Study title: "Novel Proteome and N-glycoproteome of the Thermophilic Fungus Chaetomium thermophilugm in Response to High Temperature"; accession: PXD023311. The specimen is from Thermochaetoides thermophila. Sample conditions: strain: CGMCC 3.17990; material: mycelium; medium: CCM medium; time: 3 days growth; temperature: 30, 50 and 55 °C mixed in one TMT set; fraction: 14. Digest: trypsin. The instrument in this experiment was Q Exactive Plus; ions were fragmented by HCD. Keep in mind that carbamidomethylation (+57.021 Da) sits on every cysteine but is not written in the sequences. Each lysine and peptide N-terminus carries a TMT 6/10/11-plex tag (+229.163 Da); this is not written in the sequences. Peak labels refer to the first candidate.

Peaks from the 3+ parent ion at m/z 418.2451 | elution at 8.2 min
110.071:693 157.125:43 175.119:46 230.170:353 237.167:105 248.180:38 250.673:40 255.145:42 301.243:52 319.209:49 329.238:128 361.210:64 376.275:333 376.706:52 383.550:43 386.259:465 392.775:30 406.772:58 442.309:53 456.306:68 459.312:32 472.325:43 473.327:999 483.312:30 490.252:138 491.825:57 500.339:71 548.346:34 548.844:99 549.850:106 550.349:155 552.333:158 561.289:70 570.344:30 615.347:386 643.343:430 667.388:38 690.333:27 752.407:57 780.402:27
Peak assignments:
376.275 → y1 +K
473.327 → y2 +P
237.167 → y2++
329.238 → b1 +V
386.259 → b2 +G
483.312 → b3 +P
643.343 → b4 +C
780.402 → b5 +H
752.407 → y4-H2O
301.243 → a1
615.347 → a4
110.071 → Imm-H
230.170 → tag ion
Matches:
1. VGPCHPK (0.99)
Modified residues: only the fixed ones
Mass error: -2.3 ppm
Backbone bonds with an ion: 6 of 6
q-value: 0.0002
Protein match: RRM domain-containing protein (CTHT_0055330, G0SBZ4)
Protein positions: 102-108
Organism: Chaetomium thermophilum